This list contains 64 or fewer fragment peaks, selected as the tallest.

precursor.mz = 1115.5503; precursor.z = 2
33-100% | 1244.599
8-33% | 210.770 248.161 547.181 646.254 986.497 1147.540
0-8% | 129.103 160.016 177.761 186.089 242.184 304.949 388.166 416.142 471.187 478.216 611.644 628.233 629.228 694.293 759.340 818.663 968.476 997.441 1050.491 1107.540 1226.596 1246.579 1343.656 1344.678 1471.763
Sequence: NADDMVIKVPPGTVVTDDDTK (0.99)
Modified residues: none
Chemical formula: C94H156N24O36S
Calculated mass: 2229.0835 Da
Intensity explained: 80%
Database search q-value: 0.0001
Protein's organism: Bacillus subtilis
Observed mass: 2229.086 Da
Stretches of unproven order: N1-A2, G12-V15, T16-D17, T20-K21
Identified fragments:
m/z 248.16: y(2) +TK
m/z 478.22: y(4) +DD
m/z 694.29: y(6) +TD
m/z 1050.49: y(10)
m/z 1147.54: y(11) +P
m/z 1244.60: y(12) +P
m/z 1343.66: y(13) +V
m/z 1471.76: y(14) +K
m/z 186.09: b(2) +NA
m/z 416.14: b(4) +DD
m/z 547.18: b(5) +M
m/z 646.25: b(6) +V
m/z 759.34: b(7) +I
m/z 986.50: b(9) +KV
m/z 129.10: y(1)-H2O
m/z 1226.60: y(12)-H2O
m/z 628.23: b(6)-H2O
m/z 629.23: b(6)-NH3
m/z 968.48: b(9)-H2O
m/z 242.18: internal IK

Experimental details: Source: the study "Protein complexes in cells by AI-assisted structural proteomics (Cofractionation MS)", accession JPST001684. Sample source (organism): Bacillus subtilis subsp. subtilis str. 168. Conditions of this sample: strain: 168. For digestion, trypsin was used. For these measurements the instrument was Q Exactive.